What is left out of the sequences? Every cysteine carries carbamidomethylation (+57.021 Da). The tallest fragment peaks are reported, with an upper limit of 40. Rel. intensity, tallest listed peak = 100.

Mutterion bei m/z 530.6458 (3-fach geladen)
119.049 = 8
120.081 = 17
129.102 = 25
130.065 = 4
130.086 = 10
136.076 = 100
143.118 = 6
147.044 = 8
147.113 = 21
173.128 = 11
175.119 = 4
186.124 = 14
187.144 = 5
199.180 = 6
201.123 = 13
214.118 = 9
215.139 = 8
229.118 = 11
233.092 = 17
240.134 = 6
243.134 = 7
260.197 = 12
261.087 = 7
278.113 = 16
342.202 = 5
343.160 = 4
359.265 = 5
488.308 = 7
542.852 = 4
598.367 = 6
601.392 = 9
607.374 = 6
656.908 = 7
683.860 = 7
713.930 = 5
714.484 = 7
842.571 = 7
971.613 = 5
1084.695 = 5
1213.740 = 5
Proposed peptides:
1. YNVELEKLIEVLK (confident)
Mods: none | Chemical formula: C74H124N16O22 | Calculated monoisotopic mass: 1588.9076 Da | Mass error: +5.0 ppm | Share of listed intensity explained: 76% | Cleavages seen: 11 of 12 | From protein: Trigger factor (tig, B5Y8Q5) | Organism: Coprothermobacter proteolyticus | Neutral mass: 1588.916 Da
Fragment assignments:
m/z 129.102: y1-H2O
m/z 130.086: y1-NH3
m/z 136.076: Imm-Y
m/z 147.113: y1
m/z 186.124: int(NV-CO)
m/z 201.123: int(VE-CO)
m/z 214.118: int(NV)
m/z 215.139: int(EL-CO)
m/z 229.118: int(VE)
m/z 243.134: int(EL)
m/z 260.197: y2
m/z 261.087: b2-NH3
m/z 278.113: b2
m/z 342.202: int(VEL)
m/z 343.160: int(NVE)
m/z 359.265: y3
m/z 488.308: y4
m/z 542.852: y9++
m/z 598.367: y10-H2O++
m/z 601.392: y5
m/z 607.374: y10++
m/z 656.908: y11++
m/z 713.930: y12++
m/z 842.571: y7
m/z 971.613: y8
m/z 1084.695: y9
m/z 1213.740: y10

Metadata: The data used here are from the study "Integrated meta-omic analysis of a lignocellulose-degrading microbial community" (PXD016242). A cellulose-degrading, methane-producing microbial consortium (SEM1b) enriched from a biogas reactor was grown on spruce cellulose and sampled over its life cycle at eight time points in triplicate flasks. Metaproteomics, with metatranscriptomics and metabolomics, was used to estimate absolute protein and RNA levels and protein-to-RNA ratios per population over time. Sample conditions: organism: SEM1b microbial consortium (Ruminiclostridium thermocellum, Coprothermobacter proteolyticus, Methanothermobacter thermautotrophicus and others); material: cells from culture; medium: spruce cellulose medium; time: 23 h. The proteins had been digested by trypsin. Setup: Q Exactive, HCD.